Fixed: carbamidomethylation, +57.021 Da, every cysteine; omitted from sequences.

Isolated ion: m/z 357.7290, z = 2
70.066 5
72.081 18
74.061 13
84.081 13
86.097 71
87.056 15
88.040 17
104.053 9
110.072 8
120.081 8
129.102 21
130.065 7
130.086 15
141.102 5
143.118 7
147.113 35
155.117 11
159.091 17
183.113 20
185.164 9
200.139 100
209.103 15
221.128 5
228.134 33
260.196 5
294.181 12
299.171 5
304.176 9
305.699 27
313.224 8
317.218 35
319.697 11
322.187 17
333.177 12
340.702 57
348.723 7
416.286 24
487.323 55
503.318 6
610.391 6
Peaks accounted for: 72.081 immonium V, 84.081 immonium K-NH3, 86.097 immonium L/I, 87.056 a(1), 129.102 y(1)-H2O, 130.086 y(1)-NH3, 147.113 y(1), 200.139 a(2), 228.134 b(2), 260.196 y(2), 299.171 b(3), 317.218 y(3), 348.723 precursor-H2O^2+, 416.286 y(4), 487.323 y(5)
Suggested sequence: NLAVGLK, 99%
Monoisotopic mass: 713.4436 Da; Cleavages seen: 5 of 6; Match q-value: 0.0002; Species: Psylliodes chrysocephalus; Precursor neutral mass: 713.443 Da; Stretches of unproven order: N1-L2

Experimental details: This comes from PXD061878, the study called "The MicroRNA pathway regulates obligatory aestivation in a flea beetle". The sample comes from Psylliodes chrysocephalus. Protease used: trypsin. Acquired on Q Exactive with HCD.